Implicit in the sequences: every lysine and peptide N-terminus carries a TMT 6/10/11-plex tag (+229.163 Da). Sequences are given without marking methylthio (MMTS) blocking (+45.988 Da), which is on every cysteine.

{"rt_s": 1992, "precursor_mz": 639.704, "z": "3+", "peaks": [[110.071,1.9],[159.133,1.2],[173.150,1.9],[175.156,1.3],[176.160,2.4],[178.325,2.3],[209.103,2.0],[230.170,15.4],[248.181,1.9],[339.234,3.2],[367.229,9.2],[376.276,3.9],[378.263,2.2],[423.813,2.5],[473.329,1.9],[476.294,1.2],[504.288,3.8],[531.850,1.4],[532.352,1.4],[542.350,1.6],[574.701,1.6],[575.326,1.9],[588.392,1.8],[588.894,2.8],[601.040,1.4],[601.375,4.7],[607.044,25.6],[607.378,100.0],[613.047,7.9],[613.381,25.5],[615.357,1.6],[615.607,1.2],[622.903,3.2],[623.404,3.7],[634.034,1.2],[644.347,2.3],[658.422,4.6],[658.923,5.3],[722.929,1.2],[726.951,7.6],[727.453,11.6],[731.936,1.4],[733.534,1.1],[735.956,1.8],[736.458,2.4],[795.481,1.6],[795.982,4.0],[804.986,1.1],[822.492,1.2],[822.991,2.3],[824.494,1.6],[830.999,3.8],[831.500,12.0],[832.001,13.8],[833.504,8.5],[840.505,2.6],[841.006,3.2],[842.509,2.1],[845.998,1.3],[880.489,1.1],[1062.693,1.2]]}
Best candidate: HHAS(+79.97)ISELKK
Assignment confidence: secure, 99%
Other candidates: none close
Modifications: phosphorylation on S4
Calculated monoisotopic mass: 1916.0853 Da
Source protein: Protein 4.1 (Epb41, P48193)
Protein's organism: Mus musculus
Peak annotations: 607.04 is parent-H3PO4+++; 230.17 is tag ion; 727.45 is y9-H3PO4++ isotope; 367.23 is b1; 726.95 is y9-H3PO4++; 658.92 is y8-H3PO4++ isotope; 658.42 is y8-H3PO4++; 376.28 is y1; 504.29 is b2; 623.40 is y7-H3PO4++ isotope; 622.90 is y7-H3PO4++; 339.23 is a1; 423.81 is y3++; 644.35 is b4-H3PO4; 575.33 is b3; 110.07 is imm(H); 588.39 is y6++; 532.35 is y5++ isotope; 531.85 is y5++; 1062.69 is y5; 476.29 is a2; 634.03 is parent-NH3+++; 733.53 is y2

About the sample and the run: The sample under study is from Mus musculus. Conditions of this sample: strain: C57BL/6J; material: quadriceps muscle; extract: TiO2 phosphopeptide enrichment (acetyl-lysine flow-through); sex: male; mixed groups: young, aged, aged + Corylin, pooled reference. The digestion used trypsin. The mass spectrometer used for acquisition was Orbitrap Fusion Lumos.